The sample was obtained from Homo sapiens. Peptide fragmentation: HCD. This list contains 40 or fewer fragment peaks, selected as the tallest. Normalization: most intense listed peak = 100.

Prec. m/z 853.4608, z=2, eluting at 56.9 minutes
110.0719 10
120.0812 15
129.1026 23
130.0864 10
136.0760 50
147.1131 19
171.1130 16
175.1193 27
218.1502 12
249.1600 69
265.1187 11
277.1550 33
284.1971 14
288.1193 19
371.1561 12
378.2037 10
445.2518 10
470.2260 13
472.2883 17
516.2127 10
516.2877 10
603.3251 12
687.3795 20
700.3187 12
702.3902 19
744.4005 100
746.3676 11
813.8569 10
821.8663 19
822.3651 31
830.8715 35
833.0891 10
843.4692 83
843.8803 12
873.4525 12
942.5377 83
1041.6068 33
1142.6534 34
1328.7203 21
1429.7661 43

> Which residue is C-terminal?
Leucine or isoleucine, i.e. L/I.

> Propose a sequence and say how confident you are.
1. YITGETVVVGGGTPSRL | 99%

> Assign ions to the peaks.
136.0760 = Imm-Y; 249.1600 = a2; 277.1550 = b2; 288.1193 = TGE internal; 378.2037 = b3; 472.2883 = y4; 687.3795 = y7; 744.4005 = y8; 746.3676 = b7-18; 843.4692 = y9; 942.5377 = y10; 1041.6068 = y11; 1142.6534 = y12; 1328.7203 = y14; 1429.7661 = y15

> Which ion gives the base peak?
The ion y8 accounts for m/z 744.4005: the last 8 residues (GGGTPSRL), charge 1+.

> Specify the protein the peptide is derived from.
Dehydrogenase/reductase SDR family member 4 (DHRS4, Q9BTZ2), residues 262 to 278.